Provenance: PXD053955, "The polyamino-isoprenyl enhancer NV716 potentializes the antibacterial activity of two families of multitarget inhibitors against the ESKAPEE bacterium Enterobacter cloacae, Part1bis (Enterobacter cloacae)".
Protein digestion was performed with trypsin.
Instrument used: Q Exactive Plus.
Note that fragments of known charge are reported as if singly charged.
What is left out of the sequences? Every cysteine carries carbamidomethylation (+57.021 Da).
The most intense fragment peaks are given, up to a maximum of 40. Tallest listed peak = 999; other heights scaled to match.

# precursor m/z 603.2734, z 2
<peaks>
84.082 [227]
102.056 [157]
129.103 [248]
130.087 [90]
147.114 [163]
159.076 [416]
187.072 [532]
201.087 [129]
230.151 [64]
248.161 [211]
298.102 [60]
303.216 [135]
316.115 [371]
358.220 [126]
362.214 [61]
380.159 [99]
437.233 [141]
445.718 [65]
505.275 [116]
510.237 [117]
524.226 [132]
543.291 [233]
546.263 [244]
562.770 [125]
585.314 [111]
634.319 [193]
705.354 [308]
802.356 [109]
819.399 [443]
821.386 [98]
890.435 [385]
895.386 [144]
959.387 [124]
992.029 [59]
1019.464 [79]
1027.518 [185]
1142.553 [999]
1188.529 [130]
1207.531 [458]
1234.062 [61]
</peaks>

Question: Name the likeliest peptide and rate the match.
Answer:
#1 DAEANAESDRK, 0.99

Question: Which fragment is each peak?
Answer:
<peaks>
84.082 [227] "Imm-K-NH3"
102.056 [157] "Imm-E"
129.103 [248] "y1-H2O"
130.087 [90] "y1-NH3"
147.114 [163] "y1"
159.076 [416] "a2"
187.072 [532] "b2"
201.087 [129] "internal-AE"
230.151 [64] "unknown"
248.161 [211] "unknown"
298.102 [60] "b3-H2O"
303.216 [135] "y2"
316.115 [371] "b3"
358.220 [126] "unknown"
362.214 [61] "unknown"
380.159 [99] "unknown"
437.233 [141] "unknown"
445.718 [65] "y8^2"
505.275 [116] "y4"
510.237 [117] "y9^2"
524.226 [132] "unknown"
543.291 [233] "unknown"
546.263 [244] "unknown"
562.770 [125] "unknown"
585.314 [111] "unknown"
634.319 [193] "y5"
705.354 [308] "y6"
802.356 [109] "unknown"
819.399 [443] "y7"
821.386 [98] "unknown"
890.435 [385] "y8"
895.386 [144] "unknown"
959.387 [124] "unknown"
992.029 [59] "unknown"
1019.464 [79] "unknown"
1027.518 [185] "unknown"
1142.553 [999] "unknown"
1188.529 [130] "unknown"
1207.531 [458] "unknown"
1234.062 [61] "unknown"
</peaks>

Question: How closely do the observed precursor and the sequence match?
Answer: The calculated m/z comes out at 603.2733, for an error of +0.2 ppm.

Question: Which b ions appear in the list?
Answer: b2 and b3.

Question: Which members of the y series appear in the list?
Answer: y1, y2, y4, y5, y6, y7, y8 and y9.